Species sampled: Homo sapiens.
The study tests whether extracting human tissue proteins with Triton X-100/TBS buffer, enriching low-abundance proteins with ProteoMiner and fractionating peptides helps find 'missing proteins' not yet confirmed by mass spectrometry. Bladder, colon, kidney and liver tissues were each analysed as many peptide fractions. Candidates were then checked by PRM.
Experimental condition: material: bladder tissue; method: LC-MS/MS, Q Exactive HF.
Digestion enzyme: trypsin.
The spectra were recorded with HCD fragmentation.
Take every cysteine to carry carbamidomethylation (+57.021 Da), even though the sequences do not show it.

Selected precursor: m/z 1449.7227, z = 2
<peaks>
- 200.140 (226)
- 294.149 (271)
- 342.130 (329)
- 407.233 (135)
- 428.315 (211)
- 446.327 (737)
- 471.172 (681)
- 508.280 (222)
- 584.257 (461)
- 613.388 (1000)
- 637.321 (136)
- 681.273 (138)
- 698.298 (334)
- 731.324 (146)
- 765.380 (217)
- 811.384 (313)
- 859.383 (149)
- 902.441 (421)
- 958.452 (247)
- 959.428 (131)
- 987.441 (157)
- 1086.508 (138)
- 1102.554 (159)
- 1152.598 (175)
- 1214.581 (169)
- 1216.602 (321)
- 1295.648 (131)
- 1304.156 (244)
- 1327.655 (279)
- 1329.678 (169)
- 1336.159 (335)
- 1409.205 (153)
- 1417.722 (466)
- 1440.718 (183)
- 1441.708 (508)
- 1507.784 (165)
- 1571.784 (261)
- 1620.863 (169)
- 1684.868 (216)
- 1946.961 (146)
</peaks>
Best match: NLPDEEIFQQLNQLNSLHQETIM(ox)K
Reliability: very strong
Runners-up: none
Modifications: oxidation on M23 | Mass error: +2.7 ppm | Intensity explained: 75% | Cleavages seen: 17 of 23 | Protein match: COMM domain-containing protein 8 (COMMD8, Q9NX08) | Taxon: Homo sapiens | Neutral mass: 2897.431 Da
Annotated peaks:
y2 294.15
y3 407.23
y4 508.28
y5 637.32
y6 765.38
y7 902.44
y9 1102.55
y10 1216.60
y11 1329.68
y13 1571.78
y14 1684.87
y22++ 1336.16
b6 698.30
b7 811.38
b8 958.45
b9 1086.51
b10 1214.58
b11 1327.66
b12 1441.71
y10-CH4SO 1152.60
y13-CH4SO 1507.78
y14-CH4SO 1620.86
y22-CH4SO++ 1304.16
b6-NH3 681.27
a2 200.14
parent-CH4SO++ 1417.72
parent-H2O++ 1440.72
PDE internal 342.13
PDEE internal 471.17
PDEEI internal 584.26
PDEEIF internal 731.32